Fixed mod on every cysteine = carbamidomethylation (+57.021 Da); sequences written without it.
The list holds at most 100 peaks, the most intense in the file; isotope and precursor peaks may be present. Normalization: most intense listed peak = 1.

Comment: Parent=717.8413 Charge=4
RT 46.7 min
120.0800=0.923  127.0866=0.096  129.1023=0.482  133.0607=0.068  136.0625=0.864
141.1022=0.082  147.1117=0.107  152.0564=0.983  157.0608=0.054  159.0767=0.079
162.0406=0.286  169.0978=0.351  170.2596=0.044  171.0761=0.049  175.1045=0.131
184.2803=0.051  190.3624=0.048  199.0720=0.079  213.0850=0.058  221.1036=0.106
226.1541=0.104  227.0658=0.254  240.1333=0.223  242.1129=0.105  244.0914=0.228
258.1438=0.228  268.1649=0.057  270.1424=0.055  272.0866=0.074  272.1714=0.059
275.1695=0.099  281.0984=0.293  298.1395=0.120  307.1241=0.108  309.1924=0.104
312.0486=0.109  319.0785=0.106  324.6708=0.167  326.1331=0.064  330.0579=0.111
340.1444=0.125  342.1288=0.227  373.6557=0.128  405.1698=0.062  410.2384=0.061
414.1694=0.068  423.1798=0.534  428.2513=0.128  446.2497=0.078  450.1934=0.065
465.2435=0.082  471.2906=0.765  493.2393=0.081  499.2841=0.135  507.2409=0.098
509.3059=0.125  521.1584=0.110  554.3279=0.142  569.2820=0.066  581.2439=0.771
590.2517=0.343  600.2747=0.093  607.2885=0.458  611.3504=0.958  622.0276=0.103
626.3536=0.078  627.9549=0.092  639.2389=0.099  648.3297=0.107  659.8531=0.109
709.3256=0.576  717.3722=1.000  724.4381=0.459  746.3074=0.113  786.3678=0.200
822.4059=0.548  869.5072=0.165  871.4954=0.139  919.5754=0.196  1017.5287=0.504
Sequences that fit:
#1 AMHT(ph)PKPAVGEEKDINTFLGT(ph)PVQK, 0.99
Mods: phosphorylation on T4 and phosphorylation on T21 | Elemental formula: C120H196N32O43P2S | Mass error: +1.1 ppm | Intensity explained: 39% | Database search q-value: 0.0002 | Protein: Proliferation marker protein Ki-67 (MKI67, P46013) | Residues: 1781-1805 | Order taken from the database: A1-H3, P5-K6, P7-V9, G10-E11, E12-F18, G20-T21, P22-V23
Peaks accounted for: y1 (147.1117) | y2 (275.1695) | y4 (471.2906) | y6 (709.3256) | y7 (822.4059) | b3 (340.1444) | b4 (521.1584) | b6 (746.3074) | b6^2+ (373.6557) | b9^2+ (507.2409) | b11^2+ (600.2747) | y1-18 (129.1023) | y2-17 (258.1438) | y5-98 (554.3279) | y6-98 (611.3504) | y7-98 (724.4381) | y8-98 (871.4954) | b4-98 (423.1798) | b6-98 (648.3297) | b6-98^2+ (324.6708) | PAV internal (268.1649) | imm(F) (120.0800)

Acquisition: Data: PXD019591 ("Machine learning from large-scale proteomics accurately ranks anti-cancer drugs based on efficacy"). Derived from Homo sapiens. The proteins were cleaved with trypsin. Measurements were performed with Q Exactive Plus as the instrument.